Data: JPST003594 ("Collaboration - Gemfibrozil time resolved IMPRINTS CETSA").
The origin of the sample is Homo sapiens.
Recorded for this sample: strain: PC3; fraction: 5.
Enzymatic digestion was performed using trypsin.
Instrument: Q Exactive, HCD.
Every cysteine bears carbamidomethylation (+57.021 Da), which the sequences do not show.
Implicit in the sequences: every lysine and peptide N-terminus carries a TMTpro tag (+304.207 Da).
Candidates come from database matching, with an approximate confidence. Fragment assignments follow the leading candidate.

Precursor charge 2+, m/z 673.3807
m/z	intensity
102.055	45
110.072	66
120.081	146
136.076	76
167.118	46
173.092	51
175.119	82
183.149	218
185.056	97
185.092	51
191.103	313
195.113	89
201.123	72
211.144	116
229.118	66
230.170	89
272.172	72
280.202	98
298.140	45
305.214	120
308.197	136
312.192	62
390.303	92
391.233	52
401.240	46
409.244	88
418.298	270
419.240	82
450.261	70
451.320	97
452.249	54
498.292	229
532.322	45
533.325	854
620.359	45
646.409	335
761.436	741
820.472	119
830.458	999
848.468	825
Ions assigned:
167.118,int. PP-CO
173.092,y2-H2O
183.149,int. PI-CO
185.092,int. SP
191.103,y2
195.113,int. PP
201.123,int. DI-CO
211.144,int. PI
229.118,int. DI
305.214,intact tag
308.197,int. PPI
312.192,int. PIT
390.303,a1
401.240,y4
409.244,int. PPIT
418.298,b1
498.292,y5
533.325,b2
646.409,b3
761.436,b4
820.472,a5
830.458,b5-H2O
848.468,b5
Putative peptide: LDIDSPPITA
Probability: 99%
Molecular formula: C54[13C]7H101N11[15N]2O20
Calculated mass: 1344.7461 Da
Error: +0.5 ppm
Neutral mass: 1344.747 Da
Specificity: one end was not made by the enzyme